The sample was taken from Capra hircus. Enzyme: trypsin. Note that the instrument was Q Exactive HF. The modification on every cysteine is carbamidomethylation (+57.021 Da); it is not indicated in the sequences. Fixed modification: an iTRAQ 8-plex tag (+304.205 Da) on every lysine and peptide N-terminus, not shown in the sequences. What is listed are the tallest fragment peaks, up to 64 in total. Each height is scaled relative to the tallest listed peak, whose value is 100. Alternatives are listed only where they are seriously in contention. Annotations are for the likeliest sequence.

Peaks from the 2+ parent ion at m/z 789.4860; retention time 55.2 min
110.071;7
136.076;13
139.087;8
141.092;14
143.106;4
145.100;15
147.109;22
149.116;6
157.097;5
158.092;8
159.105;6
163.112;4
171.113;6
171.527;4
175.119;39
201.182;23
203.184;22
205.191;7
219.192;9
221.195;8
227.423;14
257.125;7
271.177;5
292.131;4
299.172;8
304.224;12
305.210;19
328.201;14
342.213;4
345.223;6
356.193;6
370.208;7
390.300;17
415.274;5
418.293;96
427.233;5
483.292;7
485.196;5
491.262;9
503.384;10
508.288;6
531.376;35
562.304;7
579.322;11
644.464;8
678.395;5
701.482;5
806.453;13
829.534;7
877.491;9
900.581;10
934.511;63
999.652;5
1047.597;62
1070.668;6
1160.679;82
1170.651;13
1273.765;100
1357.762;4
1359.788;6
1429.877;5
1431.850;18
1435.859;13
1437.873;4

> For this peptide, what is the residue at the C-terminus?
The residue is arginine (R).

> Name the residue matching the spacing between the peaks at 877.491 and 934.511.
Peak-to-peak difference 57.020; matches glycine (G), residue mass 57.021.

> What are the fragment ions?
  136.076 imm. Y
  158.092 y1-17
  171.113 internal-LG
  175.119 y1
  257.125 internal-GAGA
  271.177 y2-17
  292.131 internal-AYG
  299.172 internal-LGAG
  305.210 whole tag
  328.201 y3-17
  345.223 y3
  390.300 a1
  418.293 b1
  491.262 y4-17
  503.384 a2
  508.288 y4
  531.376 b2
  562.304 y5-17
  579.322 y5
  644.464 b3
  678.395 y6
  701.482 b4
  806.453 y8
  829.534 b6
  877.491 y9
  900.581 b7
  934.511 y10
  999.652 b8
  1047.597 y11
  1160.679 y12

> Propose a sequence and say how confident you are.
  LLLGAGAVAYGIR	very strong, 99%

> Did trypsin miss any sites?
No missed cleavages.

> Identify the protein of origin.
Prohibitin (PHB2, A0A452EYS8), residues 25 to 37; it is shared, with other genes numbering 1.

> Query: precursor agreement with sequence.
Expected m/z 789.4877; deviation -2.1 ppm.

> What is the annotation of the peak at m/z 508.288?
At m/z 508.288 the ion is y4, which denotes the last 4 residues (YGIR), charge 1+.